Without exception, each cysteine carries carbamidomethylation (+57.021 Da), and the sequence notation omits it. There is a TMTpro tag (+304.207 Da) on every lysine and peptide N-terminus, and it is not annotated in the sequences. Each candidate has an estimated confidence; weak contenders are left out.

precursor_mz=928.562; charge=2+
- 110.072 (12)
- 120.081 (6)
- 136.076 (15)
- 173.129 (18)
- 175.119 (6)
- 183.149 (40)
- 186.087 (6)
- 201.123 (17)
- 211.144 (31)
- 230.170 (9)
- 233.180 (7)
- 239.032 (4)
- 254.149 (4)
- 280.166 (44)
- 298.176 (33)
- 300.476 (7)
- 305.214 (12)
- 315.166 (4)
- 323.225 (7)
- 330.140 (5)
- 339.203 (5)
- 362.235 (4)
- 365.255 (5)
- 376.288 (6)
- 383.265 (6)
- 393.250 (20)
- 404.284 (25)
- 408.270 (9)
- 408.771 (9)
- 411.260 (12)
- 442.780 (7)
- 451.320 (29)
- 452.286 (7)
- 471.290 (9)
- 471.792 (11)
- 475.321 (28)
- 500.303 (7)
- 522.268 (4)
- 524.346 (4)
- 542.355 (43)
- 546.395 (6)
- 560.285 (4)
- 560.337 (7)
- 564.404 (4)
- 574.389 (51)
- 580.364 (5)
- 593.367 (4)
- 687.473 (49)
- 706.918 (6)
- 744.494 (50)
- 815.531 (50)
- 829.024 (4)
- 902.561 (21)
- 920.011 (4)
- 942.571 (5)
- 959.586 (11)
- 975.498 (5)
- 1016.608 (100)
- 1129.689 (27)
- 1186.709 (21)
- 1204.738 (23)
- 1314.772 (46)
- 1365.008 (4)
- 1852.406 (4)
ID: VAVLGASGGIGQPLSLL
Est. probability: 99%
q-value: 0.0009
From protein: Malate dehydrogenase (MDH2, A0A9F2WB68)
Location: 27-43
Precursor neutral mass: 1855.109 Da
Order not shown by the fragments: P13-L17
Peaks accounted for:
* 542.355 = y5
* 404.284 = b1
* 475.321 = b2
* 574.389 = b3
* 687.473 = b4
* 744.494 = b5
* 815.531 = b6
* 902.561 = b7
* 959.586 = b8
* 1016.608 = b9
* 1129.689 = b10
* 1186.709 = b11
* 1314.772 = b12
* 524.346 = y5-H2O
* 376.288 = a1
* 546.395 = a3
* 173.129 = LS-CO internal
* 183.149 = PL-CO internal
* 186.087 = GQ internal
* 201.123 = LS internal
* 211.144 = PL internal
* 280.166 = PLS-H2O internal
* 298.176 = PLS internal
* 315.166 = SGGI internal
* 339.203 = QPL internal
* 411.260 = PLSL internal
* 305.214 = tag ion

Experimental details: Organism: Python bivittatus. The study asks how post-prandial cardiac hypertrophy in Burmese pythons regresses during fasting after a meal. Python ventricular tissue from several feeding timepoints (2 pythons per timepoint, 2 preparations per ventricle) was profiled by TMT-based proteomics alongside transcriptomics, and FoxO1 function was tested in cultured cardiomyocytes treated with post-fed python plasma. Recorded for this sample: material: heart ventricle tissue; mixed: pooled feeding timepoints (TMT multiplex). Proteolytic enzyme: trypsin. The mass spectrometer used for acquisition was Q Exactive HF-X. The peak lists were processed by MaxQuant, which moves fragments of known charge to their 1+ m/z.